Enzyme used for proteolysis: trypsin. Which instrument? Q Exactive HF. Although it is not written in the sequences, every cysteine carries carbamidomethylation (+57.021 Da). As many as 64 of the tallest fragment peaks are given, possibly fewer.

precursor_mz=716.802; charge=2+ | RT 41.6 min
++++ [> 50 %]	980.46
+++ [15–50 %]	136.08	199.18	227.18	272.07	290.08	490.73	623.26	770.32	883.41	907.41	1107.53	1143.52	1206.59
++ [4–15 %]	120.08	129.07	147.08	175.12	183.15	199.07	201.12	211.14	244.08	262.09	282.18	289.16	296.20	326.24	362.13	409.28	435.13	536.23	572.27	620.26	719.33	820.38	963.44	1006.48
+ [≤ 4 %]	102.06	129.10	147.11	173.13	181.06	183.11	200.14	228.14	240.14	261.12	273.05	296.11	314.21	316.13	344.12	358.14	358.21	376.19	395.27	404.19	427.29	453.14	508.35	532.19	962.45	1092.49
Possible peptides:
1) ECYPLFSCSNR (prob. 0.99)
Chemical formula: C60H89N17O20S2; Calculated mass: 1431.5911 Da; Matched intensity: 61%; Backbone bonds with an ion: 9 of 10; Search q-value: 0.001
Assignments: y1+ +R = 175.12; y2+ +N = 289.16; y3+ +S = 376.19; y4+ +C = 536.23; y5+ +S = 623.26; y6+ +F = 770.32; y7+ +L = 883.41; y8+ +P = 980.46; y8++ = 490.73; y9+ +Y = 1143.52; y9++ = 572.27; b2+ +EC = 290.08; b3+ +Y = 453.14; y8-H2O+ = 962.45; y8-NH3+ = 963.44; b2-H2O+ = 272.07; b3-H2O+ = 435.13; b4-H2O+ = 532.19; a1+ = 102.06; a2+ = 262.09; internal-PL-CO = 183.15; internal-PL = 211.14; internal-YP = 261.12; internal-PLF = 358.21; imm(F) = 120.08; imm(Y) = 136.08